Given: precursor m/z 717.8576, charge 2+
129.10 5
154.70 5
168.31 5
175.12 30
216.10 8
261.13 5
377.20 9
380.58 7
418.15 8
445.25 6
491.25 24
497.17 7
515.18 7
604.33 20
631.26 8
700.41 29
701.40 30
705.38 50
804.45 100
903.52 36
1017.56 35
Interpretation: DSNTNVVTINTEK, probability 0.99
Chemical formula: C58H99N17O25 | Error: +0.6 ppm | Intensity explained: 70% | Cleavages seen: 7 of 12 | Protein's organism: Trichoplusia ni | Order taken from the database: D1-T4, T11-K13
Peak annotations: 377.20 (y3); 491.25 (y4); 604.33 (y5); 705.38 (y6); 804.45 (y7); 903.52 (y8); 1017.56 (y9); 418.15 (b4); 631.26 (b6); 129.10 (y1-H2O); 216.10 (int(NT))

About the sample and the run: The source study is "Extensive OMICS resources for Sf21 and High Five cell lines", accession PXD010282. Species listed for the study: Spodoptera frugiperda and Trichoplusia ni. Sample conditions: strain: High Five; material: cells; extract: tryptic peptides, high pH reversed-phase prefractionated; method: MaxQuant Andromeda peak list, HCD FTMS. The protease used was trypsin. Processing: isotope clusters collapsed and converted to charge 1; other peaks left as measured.